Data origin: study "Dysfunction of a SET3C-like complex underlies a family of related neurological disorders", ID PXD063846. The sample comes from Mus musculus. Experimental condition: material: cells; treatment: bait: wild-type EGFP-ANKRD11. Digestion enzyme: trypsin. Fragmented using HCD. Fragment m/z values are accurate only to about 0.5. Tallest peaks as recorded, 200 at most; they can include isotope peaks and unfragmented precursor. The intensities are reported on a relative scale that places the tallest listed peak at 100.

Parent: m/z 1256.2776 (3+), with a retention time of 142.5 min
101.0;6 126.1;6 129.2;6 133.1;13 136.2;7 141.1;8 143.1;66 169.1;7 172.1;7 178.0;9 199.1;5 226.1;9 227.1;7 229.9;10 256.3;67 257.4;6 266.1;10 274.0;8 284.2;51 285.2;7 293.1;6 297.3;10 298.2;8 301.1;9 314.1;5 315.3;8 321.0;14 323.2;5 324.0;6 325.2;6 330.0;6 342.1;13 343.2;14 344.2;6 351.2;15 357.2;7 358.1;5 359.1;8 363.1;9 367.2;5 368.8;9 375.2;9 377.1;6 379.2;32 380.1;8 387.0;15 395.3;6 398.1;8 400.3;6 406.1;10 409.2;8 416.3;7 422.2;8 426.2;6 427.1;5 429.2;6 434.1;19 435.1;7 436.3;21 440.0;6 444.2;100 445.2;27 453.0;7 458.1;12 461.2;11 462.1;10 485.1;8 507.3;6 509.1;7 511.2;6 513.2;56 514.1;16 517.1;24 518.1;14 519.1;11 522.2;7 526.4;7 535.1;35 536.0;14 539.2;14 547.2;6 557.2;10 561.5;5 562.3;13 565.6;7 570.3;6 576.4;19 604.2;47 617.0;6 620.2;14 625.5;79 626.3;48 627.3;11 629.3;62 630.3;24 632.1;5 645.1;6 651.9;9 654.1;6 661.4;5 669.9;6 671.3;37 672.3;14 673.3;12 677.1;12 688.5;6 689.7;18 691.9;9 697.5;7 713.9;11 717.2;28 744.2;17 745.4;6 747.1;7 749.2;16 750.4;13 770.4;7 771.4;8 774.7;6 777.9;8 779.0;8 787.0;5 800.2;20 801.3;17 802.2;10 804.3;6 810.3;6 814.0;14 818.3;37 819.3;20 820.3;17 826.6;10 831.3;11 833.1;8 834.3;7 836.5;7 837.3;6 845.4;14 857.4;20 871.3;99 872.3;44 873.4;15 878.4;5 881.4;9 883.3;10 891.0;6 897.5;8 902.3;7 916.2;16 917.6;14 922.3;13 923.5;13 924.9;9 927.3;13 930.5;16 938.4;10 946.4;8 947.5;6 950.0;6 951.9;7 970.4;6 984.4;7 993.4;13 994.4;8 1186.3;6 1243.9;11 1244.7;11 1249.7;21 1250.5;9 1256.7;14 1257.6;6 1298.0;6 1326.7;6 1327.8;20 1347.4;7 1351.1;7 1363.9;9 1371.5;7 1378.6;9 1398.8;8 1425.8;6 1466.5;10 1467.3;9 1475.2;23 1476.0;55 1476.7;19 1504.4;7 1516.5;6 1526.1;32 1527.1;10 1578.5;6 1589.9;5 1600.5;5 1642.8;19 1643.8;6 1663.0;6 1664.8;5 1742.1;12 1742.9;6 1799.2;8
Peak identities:
- 143.1: a1
- 256.3: a2
- 266.1: b2-H2O
- 284.2: b2
- 429.2: y8 2+
- 444.2: y4
- 445.2: y4 M+1
- 604.2: b4
- 629.3: y6
- 630.3: y6 M+1
- 717.2: b5
- 744.2: y7
- 745.4: y7 M+1
- 771.4: y14 2+
- 818.3: b6
- 819.3: b6 M+1
- 857.4: y8
- 871.3: y16 2+
- 1378.6: y13
- 1475.2: y26 2+
- 1526.1: y27 2+
- 1642.8: y15
- 1643.8: y15 M+1
Proposed peptide: (cam)-ILC(cam)C(cam)ITPQAPQC(cam)YAEYVTYTGSYLLDGKPLSK
Confidence: tentative, 40%
Other candidates: something else - tentative, 60%